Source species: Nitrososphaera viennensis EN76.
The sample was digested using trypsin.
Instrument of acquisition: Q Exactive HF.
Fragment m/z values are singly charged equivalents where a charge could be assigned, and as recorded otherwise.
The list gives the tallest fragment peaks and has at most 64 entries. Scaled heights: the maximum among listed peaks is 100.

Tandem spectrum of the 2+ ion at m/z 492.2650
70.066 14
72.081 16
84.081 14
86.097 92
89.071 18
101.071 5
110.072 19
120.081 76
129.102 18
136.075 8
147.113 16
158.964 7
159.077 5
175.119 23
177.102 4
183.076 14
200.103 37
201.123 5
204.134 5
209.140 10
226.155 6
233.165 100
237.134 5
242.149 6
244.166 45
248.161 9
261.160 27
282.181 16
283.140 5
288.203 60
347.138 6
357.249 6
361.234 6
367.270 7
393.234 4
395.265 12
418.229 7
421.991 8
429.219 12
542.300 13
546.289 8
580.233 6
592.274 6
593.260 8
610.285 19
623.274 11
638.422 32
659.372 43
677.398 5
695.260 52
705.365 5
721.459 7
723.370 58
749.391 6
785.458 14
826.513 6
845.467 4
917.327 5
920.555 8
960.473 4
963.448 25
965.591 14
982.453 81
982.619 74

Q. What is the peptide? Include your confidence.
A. FIIQSM(ox)TK, 98%

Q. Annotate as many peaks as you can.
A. y_1 at 147.113, y_2 at 248.161, y_5 at 610.285, y_6 at 723.370, b_2 at 261.160, y_1-H2O at 129.102, y_4-CH4SO at 418.229, y_5-CH4SO at 546.289, y_5-H2O at 592.274, y_5-NH3 at 593.260, y_6-CH4SO at 659.372, y_6-H2O at 705.365, a_2 at 233.165, K-NH3 immonium at 84.081, L/I immonium at 86.097, Q immonium at 101.071, F immonium at 120.081

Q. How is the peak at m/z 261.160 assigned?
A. The m/z 261.160 peak is b_2, meaning the first 2 residues (FI), charge 1+.

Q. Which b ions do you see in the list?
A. b2.